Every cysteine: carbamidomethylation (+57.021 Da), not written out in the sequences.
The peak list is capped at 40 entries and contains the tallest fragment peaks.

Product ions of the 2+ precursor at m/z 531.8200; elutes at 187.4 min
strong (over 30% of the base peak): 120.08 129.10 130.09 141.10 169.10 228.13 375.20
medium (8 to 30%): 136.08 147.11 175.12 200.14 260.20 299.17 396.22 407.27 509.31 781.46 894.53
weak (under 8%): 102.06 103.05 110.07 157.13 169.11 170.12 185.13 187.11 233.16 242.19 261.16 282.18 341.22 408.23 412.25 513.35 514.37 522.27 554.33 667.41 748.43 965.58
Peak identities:
120.08	imm F
129.10	y1-H2O
130.09	y1-NH3
141.10	a2
147.11	y1
157.13	internal AI-CO
169.10	b2
185.13	internal AI
200.14	internal IN-CO
228.13	internal IN
233.16	internal LF-CO
242.19	y2-H2O
260.20	y2
261.16	internal LF
282.18	b3
299.17	internal AIN
341.22	internal INL
375.20	internal NLF
396.22	b4
407.27	y3
408.23	internal LFF
412.25	internal AINL
509.31	b5
522.27	internal NLFF
554.33	y4
667.41	y5
781.46	y6
894.53	y7
965.58	y8
Best match: PAINLFFLK - 99%
Calculated mass: 1061.6274 Da
Bonds covered: 8 of 8
Species: Homo sapiens
Measured neutral mass: 1061.625 Da
Residues the ladder does not order: none

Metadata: organism=Homo sapiens. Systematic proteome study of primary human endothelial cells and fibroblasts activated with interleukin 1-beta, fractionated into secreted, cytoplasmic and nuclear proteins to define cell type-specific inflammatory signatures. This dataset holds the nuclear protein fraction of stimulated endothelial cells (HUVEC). Experimental condition: strain: HUVEC (primary human umbilical vein endothelial cells); material: endothelial cells; treatment: interleukin 1-beta; extract: nuclear protein fraction; method: label-free DDA, Q Exactive. Spectra were acquired by HCD fragmentation.